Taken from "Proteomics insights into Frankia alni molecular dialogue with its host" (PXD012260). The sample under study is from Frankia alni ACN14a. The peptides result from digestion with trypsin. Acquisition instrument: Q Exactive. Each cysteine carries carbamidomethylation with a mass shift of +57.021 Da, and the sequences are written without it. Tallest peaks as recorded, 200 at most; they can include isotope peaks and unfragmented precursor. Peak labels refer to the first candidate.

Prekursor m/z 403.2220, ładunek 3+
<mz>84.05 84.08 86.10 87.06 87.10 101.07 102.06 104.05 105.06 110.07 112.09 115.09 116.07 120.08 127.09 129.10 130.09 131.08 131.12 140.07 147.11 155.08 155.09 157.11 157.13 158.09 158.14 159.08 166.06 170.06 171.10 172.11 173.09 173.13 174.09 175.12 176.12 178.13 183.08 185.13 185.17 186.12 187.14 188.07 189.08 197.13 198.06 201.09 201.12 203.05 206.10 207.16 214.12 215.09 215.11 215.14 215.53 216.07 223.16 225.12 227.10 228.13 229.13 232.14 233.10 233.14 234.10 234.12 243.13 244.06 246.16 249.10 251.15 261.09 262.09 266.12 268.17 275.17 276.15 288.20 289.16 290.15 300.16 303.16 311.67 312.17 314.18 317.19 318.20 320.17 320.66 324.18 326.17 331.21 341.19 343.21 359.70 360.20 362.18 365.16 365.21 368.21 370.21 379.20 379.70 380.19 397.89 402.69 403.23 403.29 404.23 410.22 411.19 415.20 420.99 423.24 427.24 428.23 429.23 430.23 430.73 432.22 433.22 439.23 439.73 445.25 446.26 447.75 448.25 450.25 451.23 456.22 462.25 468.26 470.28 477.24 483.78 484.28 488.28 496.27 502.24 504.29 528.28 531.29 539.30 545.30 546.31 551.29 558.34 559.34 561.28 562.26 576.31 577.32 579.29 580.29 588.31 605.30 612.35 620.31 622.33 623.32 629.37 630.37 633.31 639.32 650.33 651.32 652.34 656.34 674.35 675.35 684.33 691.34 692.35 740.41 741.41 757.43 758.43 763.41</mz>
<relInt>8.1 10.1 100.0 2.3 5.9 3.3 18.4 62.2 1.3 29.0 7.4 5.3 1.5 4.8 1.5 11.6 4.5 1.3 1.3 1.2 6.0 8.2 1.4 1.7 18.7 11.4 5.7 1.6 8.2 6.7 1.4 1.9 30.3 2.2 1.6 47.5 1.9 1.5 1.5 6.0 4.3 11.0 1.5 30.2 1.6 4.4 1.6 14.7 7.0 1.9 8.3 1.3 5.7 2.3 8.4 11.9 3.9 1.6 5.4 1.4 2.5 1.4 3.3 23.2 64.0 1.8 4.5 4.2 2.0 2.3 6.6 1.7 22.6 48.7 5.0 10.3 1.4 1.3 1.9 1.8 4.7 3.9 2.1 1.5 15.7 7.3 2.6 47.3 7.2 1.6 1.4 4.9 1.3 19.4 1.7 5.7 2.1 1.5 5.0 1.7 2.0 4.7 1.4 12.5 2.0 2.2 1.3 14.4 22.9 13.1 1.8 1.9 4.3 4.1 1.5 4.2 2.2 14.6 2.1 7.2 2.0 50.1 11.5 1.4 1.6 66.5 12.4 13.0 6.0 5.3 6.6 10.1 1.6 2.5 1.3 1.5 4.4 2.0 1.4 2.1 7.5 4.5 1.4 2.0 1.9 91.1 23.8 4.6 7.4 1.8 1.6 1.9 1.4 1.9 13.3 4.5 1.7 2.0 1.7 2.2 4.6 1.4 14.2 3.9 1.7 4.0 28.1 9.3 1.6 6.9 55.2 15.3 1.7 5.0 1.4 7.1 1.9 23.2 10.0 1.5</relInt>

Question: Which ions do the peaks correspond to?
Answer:
- y1, 175.12
- y2, 232.14
- y3, 331.21
- y4, 445.25
- y5, 558.34
- y6, 629.37
- y7, 757.43
- y8(2+), 447.75
- y9(2+), 504.29
- b2, 201.09
- b4, 451.23
- b5, 579.29
- b5(2+), 290.15
- b6, 650.33
- b7, 763.41
- b8(2+), 439.23
- y1-H2O, 157.11
- y1-NH3, 158.09
- y2-NH3, 215.11
- y3-NH3, 314.18
- y4-H2O, 427.24
- y4-NH3, 428.23
- y6-NH3, 612.35
- y7-NH3, 740.41
- b2-H2O, 183.08
- b5-H2O, 561.28
- b5-NH3, 562.26
- a2, 173.09
- a4, 423.24
- a5, 551.29
- a6, 622.33
- int. ELH-H2O, 362.18
- int. ELH, 380.19
- int. LHQA, 450.25
- imm(E-H2O), 84.05
- imm(L/I), 86.10
- imm(N), 87.06
- imm(Q), 101.07
- imm(E), 102.06
- imm(H), 110.07
- imm(R-NH3), 112.09
- imm(L/I) 13C, 87.10
- a2 13C, 174.09
- y1 13C, 176.12
- y4-NH3 13C, 429.23
- y4 13C, 446.26
- y8(2+) 13C, 448.25
- y5 13C, 559.34
- b5 13C, 580.29
- b6 13C, 651.32
- y7-NH3 13C, 741.41
- y7 13C, 758.43

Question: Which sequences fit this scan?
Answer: {"AELHQAINVGR": "99%"}

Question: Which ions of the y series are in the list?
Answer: y1, y2, y3, y4, y5, y6, y7, y8 and y9.

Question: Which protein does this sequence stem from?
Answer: DUF1704 domain-containing protein (FRAAL5442, Q0REN3), residues 286 to 296 (not unique: other genes encoding it, 1).

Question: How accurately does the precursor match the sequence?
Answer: From the calculated m/z, 403.2229, an error of -2.3 ppm follows.